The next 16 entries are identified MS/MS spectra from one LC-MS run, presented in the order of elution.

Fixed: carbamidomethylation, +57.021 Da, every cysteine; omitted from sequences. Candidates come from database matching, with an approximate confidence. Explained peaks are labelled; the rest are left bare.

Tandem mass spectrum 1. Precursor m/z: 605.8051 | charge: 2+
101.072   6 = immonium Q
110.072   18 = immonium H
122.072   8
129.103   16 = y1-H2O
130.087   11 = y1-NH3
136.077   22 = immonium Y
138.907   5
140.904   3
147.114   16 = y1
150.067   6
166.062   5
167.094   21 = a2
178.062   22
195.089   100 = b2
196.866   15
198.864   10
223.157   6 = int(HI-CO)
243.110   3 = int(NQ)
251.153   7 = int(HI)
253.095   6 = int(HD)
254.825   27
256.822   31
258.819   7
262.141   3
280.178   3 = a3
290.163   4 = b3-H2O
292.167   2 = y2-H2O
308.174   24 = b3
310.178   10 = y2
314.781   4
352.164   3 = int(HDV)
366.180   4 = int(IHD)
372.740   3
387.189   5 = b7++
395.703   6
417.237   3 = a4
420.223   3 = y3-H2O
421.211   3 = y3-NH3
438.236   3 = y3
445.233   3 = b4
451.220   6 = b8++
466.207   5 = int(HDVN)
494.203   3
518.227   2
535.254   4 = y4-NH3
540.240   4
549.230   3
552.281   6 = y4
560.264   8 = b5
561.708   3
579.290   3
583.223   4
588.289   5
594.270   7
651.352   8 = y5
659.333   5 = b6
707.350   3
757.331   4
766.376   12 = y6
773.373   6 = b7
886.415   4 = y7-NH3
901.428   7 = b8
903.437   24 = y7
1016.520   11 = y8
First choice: GHIHDVNQYK (prob. 0.99)
Molecular formula: C53H79N17O16; Calculated monoisotopic mass: 1209.5891 Da; Mass error: +5.4 ppm; Matched intensity: 67%; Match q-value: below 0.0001

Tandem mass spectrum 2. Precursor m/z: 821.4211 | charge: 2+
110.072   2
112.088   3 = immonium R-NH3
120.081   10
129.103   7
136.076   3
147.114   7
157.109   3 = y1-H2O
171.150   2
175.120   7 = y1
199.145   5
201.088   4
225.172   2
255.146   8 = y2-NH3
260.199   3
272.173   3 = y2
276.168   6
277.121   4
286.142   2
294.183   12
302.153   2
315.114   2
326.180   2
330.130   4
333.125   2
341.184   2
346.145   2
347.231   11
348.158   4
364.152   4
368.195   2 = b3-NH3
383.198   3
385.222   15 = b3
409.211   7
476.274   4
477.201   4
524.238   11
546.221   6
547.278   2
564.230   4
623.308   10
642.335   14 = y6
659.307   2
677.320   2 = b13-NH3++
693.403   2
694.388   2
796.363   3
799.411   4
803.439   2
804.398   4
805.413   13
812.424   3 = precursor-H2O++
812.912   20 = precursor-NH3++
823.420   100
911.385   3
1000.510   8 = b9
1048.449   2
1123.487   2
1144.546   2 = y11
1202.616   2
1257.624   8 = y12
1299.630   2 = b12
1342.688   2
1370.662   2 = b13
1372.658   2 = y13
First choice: RIDLTANTDNANAPR (prob. 0.99)
Molecular formula: C66H112N24O25; Calculated monoisotopic mass: 1640.8230 Da; Mass error: +2.8 ppm; Matched intensity: 26%; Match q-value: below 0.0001

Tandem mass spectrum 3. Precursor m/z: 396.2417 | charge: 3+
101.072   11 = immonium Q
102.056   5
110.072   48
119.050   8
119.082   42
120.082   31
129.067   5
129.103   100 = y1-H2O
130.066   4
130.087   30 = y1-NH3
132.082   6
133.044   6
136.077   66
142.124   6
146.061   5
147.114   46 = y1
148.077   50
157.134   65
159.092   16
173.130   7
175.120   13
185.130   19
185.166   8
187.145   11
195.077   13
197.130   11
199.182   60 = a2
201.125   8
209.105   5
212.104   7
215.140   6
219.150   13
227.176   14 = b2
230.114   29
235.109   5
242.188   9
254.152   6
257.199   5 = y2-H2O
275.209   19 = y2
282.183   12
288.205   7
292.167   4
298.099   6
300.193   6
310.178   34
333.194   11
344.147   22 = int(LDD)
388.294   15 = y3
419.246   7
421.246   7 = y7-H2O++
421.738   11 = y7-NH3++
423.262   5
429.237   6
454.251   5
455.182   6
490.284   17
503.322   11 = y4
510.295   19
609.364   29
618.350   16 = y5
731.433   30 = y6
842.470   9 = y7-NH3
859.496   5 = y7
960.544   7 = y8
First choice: IITQLDDLKK (prob. 0.99)
Molecular formula: C53H95N13O17; Calculated monoisotopic mass: 1185.6969 Da; Mass error: +5.4 ppm; Matched intensity: 37%; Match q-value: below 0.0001

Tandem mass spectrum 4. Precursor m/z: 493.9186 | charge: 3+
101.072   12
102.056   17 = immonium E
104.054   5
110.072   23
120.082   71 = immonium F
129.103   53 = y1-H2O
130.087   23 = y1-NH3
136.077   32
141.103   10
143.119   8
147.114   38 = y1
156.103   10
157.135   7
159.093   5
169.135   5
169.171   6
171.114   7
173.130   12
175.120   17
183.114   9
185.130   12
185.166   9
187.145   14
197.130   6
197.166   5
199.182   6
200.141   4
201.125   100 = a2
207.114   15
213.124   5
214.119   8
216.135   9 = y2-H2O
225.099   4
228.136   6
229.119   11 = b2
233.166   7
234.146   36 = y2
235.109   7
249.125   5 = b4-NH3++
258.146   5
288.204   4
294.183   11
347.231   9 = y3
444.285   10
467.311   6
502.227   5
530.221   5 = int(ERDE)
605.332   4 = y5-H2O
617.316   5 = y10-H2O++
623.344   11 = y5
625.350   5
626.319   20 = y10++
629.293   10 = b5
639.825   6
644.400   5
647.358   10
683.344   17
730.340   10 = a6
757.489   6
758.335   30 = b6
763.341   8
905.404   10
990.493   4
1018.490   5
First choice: DIERDEVEFLSK (prob. 0.99)
Molecular formula: C64H102N16O24; Calculated monoisotopic mass: 1478.7253 Da; Mass error: +5.9 ppm; Matched intensity: 54%; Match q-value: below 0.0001

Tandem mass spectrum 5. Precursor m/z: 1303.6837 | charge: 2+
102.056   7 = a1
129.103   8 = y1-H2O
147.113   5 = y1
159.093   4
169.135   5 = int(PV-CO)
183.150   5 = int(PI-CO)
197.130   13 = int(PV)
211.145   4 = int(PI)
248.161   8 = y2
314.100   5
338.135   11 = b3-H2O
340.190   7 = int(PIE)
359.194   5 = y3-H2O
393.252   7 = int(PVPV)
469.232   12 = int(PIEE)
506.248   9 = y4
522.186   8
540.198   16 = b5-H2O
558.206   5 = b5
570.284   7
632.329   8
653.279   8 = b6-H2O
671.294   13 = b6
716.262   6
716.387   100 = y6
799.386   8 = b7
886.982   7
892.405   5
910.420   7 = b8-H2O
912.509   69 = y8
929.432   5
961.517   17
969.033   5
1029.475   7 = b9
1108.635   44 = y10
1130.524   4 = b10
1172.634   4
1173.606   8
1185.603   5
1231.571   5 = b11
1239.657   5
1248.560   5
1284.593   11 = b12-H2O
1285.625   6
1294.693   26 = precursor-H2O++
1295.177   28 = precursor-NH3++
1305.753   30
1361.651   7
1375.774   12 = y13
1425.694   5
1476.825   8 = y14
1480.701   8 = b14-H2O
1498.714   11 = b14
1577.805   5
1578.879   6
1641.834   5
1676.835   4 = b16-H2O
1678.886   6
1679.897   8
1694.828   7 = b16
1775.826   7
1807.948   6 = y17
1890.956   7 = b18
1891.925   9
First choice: EPESDIKETTTAPVPVPVPIEETK (prob. 0.99)
Molecular formula: C115H188N26O42; Calculated monoisotopic mass: 2605.3374 Da; Mass error: +5.9 ppm; Matched intensity: 72%; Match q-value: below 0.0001

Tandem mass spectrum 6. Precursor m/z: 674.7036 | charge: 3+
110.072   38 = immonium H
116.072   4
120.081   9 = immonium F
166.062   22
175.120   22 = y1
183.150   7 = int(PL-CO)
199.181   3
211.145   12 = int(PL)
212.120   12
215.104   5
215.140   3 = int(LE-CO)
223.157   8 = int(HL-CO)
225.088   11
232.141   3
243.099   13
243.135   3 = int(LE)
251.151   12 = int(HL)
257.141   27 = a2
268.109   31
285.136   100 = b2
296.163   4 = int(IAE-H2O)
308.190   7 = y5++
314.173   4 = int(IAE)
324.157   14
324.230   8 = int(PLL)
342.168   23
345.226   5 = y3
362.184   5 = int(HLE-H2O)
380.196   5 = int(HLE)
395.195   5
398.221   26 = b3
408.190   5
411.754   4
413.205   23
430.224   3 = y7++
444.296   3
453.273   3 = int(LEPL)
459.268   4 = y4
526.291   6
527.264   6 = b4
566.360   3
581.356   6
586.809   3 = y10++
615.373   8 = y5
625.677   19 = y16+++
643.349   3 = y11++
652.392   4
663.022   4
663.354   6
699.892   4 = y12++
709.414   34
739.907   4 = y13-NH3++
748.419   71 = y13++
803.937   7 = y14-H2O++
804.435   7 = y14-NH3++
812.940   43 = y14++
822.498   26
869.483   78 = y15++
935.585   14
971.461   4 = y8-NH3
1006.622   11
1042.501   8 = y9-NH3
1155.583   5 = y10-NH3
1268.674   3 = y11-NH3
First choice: FHLEPLLIAEEDRNVAR (prob. 0.99)
Molecular formula: C90H144N26O27; Calculated monoisotopic mass: 2021.0694 Da; Mass error: +9.7 ppm; Matched intensity: 67%; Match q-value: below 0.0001

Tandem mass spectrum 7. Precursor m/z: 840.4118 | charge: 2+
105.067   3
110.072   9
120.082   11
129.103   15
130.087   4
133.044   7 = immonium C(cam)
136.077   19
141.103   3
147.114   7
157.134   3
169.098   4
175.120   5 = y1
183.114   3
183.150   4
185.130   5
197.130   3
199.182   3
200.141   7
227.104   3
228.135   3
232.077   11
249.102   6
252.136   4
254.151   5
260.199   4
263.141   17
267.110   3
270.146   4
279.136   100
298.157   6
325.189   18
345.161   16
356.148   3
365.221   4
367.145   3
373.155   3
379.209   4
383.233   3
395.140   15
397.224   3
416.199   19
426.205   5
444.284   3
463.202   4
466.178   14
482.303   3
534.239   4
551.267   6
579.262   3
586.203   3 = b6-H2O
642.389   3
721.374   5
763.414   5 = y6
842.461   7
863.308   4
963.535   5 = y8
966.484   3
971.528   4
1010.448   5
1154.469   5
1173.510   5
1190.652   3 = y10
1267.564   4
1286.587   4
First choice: SCNGANLTVWTSTLR (prob. 0.90)
Molecular formula: C70H114N22O24S; Calculated monoisotopic mass: 1678.8097 Da; Mass error: -0.4 ppm; Matched intensity: 6%; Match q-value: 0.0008

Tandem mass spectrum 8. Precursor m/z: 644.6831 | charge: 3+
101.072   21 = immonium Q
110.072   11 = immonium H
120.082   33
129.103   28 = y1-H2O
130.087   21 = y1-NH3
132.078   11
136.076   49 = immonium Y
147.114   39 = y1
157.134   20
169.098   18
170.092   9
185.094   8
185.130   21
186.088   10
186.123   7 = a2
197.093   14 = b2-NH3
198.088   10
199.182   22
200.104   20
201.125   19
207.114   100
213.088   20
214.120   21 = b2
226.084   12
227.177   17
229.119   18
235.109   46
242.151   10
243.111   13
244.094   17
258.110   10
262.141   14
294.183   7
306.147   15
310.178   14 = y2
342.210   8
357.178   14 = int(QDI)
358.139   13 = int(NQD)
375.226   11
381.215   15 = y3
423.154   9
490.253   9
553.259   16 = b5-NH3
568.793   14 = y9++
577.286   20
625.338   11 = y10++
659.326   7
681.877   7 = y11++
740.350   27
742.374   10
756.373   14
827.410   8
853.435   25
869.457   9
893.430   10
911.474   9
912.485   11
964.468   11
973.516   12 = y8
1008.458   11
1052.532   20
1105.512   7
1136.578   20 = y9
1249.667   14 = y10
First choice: VNQDILLYDNHLIAYK (prob. 0.99)
Molecular formula: C89H138N22O26; Calculated monoisotopic mass: 1931.0153 Da; Mass error: +6.3 ppm; Matched intensity: 33%; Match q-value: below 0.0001
Probably co-isolated: SFAQLYSDLDK, charge 2, m/z 643.82; its peaks: 235.109: b2; 262.141: y2; 306.147: b3; 375.226: y3; 490.253: y4; 577.286: y5; 740.350: y6; 853.435: y7; 1052.532: y9

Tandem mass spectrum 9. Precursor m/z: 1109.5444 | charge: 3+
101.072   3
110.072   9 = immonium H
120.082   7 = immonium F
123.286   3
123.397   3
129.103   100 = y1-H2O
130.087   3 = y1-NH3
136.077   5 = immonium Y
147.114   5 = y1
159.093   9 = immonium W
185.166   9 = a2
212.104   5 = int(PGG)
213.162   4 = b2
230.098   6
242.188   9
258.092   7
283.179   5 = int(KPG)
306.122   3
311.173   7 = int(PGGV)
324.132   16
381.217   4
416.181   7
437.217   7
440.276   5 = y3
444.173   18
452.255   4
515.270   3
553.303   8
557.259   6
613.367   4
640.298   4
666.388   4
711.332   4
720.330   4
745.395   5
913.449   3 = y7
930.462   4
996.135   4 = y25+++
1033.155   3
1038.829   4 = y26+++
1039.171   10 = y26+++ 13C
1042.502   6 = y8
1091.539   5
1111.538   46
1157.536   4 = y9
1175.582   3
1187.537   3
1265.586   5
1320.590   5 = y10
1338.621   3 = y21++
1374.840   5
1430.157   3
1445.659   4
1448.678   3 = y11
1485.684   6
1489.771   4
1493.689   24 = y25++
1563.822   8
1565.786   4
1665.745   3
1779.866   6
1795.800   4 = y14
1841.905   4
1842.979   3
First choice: VLKPGGVFGVYEWVMTDKYDETNEEHRK (prob. 0.90)
Molecular formula: C150H224N38O46S; Calculated monoisotopic mass: 3325.6078 Da; Mass error: +1.1 ppm; Matched intensity: 49%; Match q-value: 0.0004

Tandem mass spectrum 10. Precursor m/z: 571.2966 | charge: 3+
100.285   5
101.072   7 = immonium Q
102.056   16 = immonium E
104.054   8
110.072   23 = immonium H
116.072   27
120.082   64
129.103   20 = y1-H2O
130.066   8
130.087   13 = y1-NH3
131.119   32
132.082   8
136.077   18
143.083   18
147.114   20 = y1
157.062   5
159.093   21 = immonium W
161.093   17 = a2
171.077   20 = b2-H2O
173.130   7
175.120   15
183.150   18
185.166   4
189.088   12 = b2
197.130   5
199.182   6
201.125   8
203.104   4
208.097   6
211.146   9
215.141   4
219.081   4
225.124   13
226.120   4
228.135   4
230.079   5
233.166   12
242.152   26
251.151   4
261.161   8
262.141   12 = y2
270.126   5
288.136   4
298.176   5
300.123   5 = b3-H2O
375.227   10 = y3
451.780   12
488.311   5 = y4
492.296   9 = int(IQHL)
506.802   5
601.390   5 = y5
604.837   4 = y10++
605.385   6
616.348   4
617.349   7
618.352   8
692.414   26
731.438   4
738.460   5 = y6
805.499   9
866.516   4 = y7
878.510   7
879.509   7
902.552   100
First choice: STEWNDIQHLILDK (prob. 0.99)
Molecular formula: C76H118N20O25; Calculated monoisotopic mass: 1710.8577 Da; Mass error: +6.0 ppm; Matched intensity: 28%; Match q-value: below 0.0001

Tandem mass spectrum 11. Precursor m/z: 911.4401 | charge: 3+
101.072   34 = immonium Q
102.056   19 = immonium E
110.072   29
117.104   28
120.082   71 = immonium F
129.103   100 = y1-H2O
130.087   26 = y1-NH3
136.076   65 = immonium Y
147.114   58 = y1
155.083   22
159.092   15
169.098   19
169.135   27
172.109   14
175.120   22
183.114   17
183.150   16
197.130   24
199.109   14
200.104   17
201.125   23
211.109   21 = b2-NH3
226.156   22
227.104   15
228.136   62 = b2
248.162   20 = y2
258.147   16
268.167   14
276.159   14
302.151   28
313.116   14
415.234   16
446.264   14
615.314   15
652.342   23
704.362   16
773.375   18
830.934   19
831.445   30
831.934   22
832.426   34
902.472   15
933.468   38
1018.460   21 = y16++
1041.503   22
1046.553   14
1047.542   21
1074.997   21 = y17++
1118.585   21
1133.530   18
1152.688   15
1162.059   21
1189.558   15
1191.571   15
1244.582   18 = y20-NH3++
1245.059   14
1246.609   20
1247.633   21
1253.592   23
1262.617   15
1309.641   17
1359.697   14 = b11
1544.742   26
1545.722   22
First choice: VQQLDLPDRFFEEYNSTECITK (prob. 0.90)
Molecular formula: C120H182N30O41S; Calculated monoisotopic mass: 2731.2799 Da; Mass error: +6.8 ppm; Matched intensity: 36%; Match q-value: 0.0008

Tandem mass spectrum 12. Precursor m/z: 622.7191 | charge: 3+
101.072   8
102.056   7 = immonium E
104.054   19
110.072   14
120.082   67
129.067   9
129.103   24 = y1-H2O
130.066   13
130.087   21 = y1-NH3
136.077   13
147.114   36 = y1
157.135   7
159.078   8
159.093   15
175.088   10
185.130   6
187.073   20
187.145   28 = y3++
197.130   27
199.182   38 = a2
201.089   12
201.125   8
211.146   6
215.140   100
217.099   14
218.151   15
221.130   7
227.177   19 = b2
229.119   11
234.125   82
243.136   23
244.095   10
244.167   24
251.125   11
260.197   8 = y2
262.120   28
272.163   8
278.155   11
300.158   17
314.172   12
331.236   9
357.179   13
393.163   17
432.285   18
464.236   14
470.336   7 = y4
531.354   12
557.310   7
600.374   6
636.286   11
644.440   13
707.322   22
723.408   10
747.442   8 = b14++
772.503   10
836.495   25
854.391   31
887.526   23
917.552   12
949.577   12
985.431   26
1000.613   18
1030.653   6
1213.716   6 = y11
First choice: LLAEILATTDLNKPIIK (prob. 0.90)
Molecular formula: C86H152N20O25; Calculated monoisotopic mass: 1865.1238 Da; Mass error: +6.3 ppm; Matched intensity: 18%; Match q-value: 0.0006

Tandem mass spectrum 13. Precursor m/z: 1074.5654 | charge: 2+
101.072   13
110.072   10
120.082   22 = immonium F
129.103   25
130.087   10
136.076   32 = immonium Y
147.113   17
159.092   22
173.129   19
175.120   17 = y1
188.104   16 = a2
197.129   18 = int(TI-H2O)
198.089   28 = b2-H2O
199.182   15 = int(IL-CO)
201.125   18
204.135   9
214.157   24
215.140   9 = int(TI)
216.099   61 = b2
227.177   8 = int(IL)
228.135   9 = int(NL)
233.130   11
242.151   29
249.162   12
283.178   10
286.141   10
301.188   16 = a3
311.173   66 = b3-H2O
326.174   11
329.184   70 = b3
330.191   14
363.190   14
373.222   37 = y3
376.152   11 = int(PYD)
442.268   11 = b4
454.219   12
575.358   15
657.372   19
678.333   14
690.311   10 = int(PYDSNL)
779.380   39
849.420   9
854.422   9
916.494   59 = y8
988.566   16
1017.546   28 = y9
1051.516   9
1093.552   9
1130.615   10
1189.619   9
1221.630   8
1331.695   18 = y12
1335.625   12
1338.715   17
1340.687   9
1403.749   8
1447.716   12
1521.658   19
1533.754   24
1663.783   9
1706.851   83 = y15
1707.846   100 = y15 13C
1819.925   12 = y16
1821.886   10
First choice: NTILPYDSNLTPGEFIPTR (prob. 0.90)
Molecular formula: C97H150N24O31; Calculated monoisotopic mass: 2147.0899 Da; Mass error: +12.3 ppm; Matched intensity: 57%; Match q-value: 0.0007

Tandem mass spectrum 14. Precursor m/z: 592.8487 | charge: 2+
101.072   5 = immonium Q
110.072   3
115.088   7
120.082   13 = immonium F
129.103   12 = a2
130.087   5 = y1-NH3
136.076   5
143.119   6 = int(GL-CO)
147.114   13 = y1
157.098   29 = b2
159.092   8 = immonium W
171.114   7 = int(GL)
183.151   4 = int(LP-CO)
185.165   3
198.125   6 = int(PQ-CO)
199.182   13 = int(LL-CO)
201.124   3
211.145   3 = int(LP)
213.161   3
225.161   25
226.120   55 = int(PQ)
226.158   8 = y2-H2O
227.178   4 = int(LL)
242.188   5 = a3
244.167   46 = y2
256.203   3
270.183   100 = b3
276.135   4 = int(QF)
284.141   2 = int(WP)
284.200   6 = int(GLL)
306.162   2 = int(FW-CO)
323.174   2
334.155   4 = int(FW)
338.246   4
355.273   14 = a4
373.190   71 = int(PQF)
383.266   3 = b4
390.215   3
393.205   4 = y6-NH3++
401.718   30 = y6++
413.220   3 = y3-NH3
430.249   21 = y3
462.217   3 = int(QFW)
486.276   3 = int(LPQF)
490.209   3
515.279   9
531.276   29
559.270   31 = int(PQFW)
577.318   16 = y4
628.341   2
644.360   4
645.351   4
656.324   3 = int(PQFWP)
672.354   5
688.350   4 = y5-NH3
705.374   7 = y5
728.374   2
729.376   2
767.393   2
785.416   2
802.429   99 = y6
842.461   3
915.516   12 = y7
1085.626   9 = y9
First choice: VGLLPQFWPK (prob. 0.99)
Molecular formula: C60H89N13O12; Calculated monoisotopic mass: 1183.6754 Da; Mass error: +6.3 ppm; Matched intensity: 84%; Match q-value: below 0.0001

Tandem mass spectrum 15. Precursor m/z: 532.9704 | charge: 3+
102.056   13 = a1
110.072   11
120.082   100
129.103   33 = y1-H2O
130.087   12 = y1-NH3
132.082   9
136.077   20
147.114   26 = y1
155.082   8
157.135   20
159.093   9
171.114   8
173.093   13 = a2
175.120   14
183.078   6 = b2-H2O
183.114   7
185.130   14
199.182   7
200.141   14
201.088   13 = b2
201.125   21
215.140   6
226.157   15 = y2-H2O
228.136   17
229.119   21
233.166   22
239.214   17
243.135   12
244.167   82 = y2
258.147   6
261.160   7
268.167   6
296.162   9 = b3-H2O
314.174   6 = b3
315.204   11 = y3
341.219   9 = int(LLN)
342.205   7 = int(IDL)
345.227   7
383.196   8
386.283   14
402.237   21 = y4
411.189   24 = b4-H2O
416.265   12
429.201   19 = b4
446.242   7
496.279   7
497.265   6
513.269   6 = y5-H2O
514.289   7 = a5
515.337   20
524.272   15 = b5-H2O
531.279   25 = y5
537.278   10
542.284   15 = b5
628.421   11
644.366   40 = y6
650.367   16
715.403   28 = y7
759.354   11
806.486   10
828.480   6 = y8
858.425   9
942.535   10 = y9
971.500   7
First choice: EAIDLLNLAIESAPK (prob. 0.99)
Molecular formula: C71H121N17O24; Calculated monoisotopic mass: 1595.8770 Da; Mass error: +7.7 ppm; Matched intensity: 47%; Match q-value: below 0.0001

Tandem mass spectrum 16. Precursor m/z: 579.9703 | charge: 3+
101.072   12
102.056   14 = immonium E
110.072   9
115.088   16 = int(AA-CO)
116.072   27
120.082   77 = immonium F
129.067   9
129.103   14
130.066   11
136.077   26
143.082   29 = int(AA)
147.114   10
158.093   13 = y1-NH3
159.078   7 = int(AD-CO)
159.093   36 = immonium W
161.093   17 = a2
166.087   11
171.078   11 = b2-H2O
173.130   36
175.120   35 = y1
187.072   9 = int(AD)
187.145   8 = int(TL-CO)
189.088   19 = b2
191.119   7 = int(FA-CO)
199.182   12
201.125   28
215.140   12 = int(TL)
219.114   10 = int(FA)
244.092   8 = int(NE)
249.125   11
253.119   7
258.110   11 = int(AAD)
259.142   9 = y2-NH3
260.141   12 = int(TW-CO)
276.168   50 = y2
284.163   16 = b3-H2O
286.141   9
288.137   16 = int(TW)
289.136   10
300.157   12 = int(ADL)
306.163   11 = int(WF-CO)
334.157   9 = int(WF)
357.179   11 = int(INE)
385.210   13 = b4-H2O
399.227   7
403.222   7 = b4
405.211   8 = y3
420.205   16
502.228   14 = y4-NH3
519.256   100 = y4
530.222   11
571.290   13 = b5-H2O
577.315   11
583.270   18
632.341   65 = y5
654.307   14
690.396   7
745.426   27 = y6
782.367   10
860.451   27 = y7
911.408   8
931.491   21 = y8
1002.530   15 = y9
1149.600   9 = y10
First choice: STLTWFAADLINETR (prob. 0.99)
Molecular formula: C78H120N20O25; Calculated monoisotopic mass: 1736.8733 Da; Mass error: +9.0 ppm; Matched intensity: 70%; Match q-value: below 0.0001

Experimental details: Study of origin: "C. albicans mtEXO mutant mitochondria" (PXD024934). In terms of species, the sample is from Candida albicans. The sample: material: isolated mitochondria; extract: FASP trypsin digest. Enzymatic digestion was performed using trypsin. Acquisition details: instrument LTQ Orbitrap Elite, fragmentation HCD.